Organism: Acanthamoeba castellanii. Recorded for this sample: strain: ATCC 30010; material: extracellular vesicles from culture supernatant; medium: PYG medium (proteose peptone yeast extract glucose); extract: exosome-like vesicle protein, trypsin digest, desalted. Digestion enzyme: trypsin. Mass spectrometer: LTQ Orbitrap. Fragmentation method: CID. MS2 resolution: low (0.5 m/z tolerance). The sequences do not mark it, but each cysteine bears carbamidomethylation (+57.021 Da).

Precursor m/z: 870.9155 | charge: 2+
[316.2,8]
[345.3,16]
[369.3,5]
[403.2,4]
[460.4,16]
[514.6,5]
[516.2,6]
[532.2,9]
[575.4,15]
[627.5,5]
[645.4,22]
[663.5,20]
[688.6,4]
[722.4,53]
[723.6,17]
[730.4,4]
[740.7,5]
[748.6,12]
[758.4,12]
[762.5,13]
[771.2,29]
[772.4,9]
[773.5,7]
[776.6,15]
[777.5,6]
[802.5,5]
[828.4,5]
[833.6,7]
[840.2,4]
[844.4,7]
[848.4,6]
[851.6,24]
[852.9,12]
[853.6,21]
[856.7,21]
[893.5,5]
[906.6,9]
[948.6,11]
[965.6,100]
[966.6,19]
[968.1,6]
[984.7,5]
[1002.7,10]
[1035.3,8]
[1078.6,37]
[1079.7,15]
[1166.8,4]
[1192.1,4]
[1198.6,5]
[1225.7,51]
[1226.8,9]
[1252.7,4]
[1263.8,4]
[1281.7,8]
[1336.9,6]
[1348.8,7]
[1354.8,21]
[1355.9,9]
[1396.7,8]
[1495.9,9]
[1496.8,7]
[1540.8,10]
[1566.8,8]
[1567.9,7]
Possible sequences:
1. LSWEFLNEFDDVAR [99%]
Modifications: none | Matched intensity: 75% | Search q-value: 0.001 | Protein's organism: Acanthamoeba castellanii | Precursor neutral mass: 1739.816 Da | Peptide ends: one end was not made by the enzyme | Order not fixed by the main ion series: L1-S2
Marked peaks: 345.3 y3, 460.4 y4, 575.4 y5, 722.4 y6, 851.6 y7, 965.6 y8, 1078.6 y9, 1225.7 y10, 1354.8 y11, 1540.8 y12, 771.2 y12++, 663.5 b5, 776.6 b6, 1166.8 b9, 1281.7 b10, 1396.7 b11, 1495.9 b12, 1566.8 b13, 833.6 y7-H2O, 948.6 y8-NH3, 1336.9 y11-H2O, 369.3 b3-H2O, 645.4 b5-H2O, 758.4 b6-H2O, 1002.7 b8-NH3, 1263.8 b10-H2O, 748.6 a6, 723.6 y6 iso1, 777.5 b6 iso1, 966.6 y8 iso1, 1079.7 y9 iso1, 1226.8 y10 iso1, 1355.9 y11 iso1, 1496.8 b12 iso1, 1567.9 b13 iso1